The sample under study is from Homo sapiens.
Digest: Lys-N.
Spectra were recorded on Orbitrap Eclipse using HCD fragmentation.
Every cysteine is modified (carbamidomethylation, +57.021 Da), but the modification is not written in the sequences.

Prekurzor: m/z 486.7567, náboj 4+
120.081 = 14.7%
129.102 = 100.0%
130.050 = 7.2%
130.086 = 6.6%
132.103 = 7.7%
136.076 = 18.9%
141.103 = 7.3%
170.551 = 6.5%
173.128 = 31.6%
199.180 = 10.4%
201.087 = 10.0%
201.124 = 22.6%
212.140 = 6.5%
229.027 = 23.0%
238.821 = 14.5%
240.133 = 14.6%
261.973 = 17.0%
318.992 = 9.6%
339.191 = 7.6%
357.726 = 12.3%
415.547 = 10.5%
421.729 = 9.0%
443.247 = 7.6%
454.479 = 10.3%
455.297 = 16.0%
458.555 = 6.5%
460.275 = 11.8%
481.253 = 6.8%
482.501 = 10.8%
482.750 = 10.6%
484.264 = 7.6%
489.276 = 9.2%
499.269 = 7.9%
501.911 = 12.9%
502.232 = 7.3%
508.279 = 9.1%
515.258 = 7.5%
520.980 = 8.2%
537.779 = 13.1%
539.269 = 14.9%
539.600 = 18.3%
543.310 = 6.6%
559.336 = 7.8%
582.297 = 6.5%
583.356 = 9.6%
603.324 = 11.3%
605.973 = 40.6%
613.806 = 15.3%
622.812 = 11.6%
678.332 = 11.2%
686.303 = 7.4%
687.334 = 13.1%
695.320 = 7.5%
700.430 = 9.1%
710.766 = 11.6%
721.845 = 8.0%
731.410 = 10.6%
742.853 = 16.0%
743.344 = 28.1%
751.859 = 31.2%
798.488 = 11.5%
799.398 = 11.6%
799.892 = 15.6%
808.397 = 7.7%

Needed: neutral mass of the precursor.
1942.998 Da; that is (m/z − 1.00728) times 4.

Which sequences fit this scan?
KSLIEEGGDWDRRNRL
P(correct): 99%

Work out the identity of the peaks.
132.103 (y1), 238.821 (y5^3+), 339.191 (y7^3+), 357.726 (y5^2+), 415.547 (y10^3+), 443.247 (int(SLIE)), 458.555 (y11^3+), 482.501 (prec-NH3^4+), 482.750 (prec-NH3^4+ iso1), 499.269 (y7-H2O^2+), 508.279 (y7^2+), 539.269 (y13^3+), 539.600 (y13^3+ iso1), 583.356 (int(RRNR)), 605.973 (y15^3+), 613.806 (y10-H2O^2+), 622.812 (y10^2+), 678.332 (y11-H2O^2+), 687.334 (y11^2+), 742.853 (y12-H2O^2+), 743.344 (y12-NH3^2+), 751.859 (y12^2+), 799.398 (y13-H2O^2+), 799.892 (y13-NH3^2+), 808.397 (y13^2+)

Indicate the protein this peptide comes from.
26S proteasome non-ATPase regulatory subunit 6 (PSMD6, Q15008), residues 165 to 180.